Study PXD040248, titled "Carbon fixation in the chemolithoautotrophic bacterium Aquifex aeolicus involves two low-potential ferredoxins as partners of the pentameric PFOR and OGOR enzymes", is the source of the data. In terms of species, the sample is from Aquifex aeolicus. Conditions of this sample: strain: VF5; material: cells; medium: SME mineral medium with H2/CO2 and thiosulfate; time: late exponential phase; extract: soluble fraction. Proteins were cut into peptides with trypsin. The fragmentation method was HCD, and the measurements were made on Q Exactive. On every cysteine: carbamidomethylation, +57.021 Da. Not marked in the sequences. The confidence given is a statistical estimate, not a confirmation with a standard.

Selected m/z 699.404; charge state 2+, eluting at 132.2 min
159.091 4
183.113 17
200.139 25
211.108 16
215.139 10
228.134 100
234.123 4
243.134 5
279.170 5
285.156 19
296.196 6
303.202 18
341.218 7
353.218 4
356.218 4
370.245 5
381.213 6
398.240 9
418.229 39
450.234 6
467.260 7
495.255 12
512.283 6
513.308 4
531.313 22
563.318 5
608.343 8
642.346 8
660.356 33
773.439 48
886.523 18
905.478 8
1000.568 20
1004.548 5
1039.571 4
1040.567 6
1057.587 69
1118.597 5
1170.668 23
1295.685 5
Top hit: LNIGNLIEIN[Deamidated]GVK
Probability: 0.99
Molecular formula: C62H108N16O20; Bond coverage: 9 of 12; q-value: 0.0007; Source protein: 4Fe-4S Mo/W bis-MGD-type domain-containing protein (aq_116, O66518); Location: 458-470; Residues whose order the peaks leave open: L1-N2, G11-K13
What each peak is:
m/z 200.139: a2
m/z 211.108: b2-17
m/z 215.139: internal-IE-28
m/z 228.134: b2
m/z 243.134: internal-IE
m/z 285.156: internal-NIG
m/z 303.202: y3
m/z 341.218: b3
m/z 356.218: internal-LIE
m/z 370.245: a4
m/z 381.213: b4-17
m/z 398.240: b4
m/z 418.229: y4
m/z 495.255: b5-17
m/z 512.283: b5
m/z 531.313: y5
m/z 608.343: b6-17
m/z 642.346: y6-18
m/z 660.356: y6
m/z 773.439: y7
m/z 886.523: y8
m/z 1000.568: y9
m/z 1039.571: y10-18
m/z 1040.567: y10-17
m/z 1057.587: y10
m/z 1170.668: y11